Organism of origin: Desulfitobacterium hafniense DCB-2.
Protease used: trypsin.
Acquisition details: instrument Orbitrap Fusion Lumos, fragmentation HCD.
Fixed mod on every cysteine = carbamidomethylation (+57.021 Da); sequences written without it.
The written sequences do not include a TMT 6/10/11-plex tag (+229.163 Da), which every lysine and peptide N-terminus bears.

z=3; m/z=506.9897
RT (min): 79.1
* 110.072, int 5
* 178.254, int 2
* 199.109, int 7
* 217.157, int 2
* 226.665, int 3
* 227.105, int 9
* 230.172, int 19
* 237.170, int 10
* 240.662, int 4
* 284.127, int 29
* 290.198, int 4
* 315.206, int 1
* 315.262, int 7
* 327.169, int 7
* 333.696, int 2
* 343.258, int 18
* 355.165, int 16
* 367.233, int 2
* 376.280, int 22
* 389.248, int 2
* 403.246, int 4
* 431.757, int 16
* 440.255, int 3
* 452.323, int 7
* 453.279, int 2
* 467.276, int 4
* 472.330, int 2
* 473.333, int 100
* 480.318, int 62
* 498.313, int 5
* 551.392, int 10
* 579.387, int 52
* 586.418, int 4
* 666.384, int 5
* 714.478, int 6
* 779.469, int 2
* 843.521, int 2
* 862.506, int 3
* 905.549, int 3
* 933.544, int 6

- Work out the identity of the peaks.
  - 376.28: y1 +K
- 473.33: y2 +P
- 237.17: y2^2
- 586.42: y3 +I
- 714.48: y5 +GA
- 843.52: y6 +E
- 343.26: b1 +I
- 480.32: b2 +H
- 240.66: b2^2
- 579.39: b3 +V
- 290.20: b3^2
- 403.25: b5^2 +PE
- 862.51: b6 +G
- 431.76: b6^2
- 933.54: b7 +A
- 467.28: b7^2
- 315.26: a1
- 452.32: a2
- 551.39: a3
- 905.55: a7
- 199.11: int(PE-CO)
- 227.11: int(PE)
- 284.13: int(PEG)
- 355.17: int(PEGA)
- 110.07: H immonium
- 230.17: tag ion

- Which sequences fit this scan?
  {"IHVPEGAIPK": "secure, 99%"}

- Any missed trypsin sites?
  Missed cleavages: none.

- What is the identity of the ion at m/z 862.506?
  The annotation at m/z 862.506 is b6, which stands for the first 6 residues (IHVPEG), charge 1+.

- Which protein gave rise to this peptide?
  Lon protease (lon, B8FVH1), residues 663 to 672.

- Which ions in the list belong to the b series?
  b1, b2, b3, b5, b6 and b7.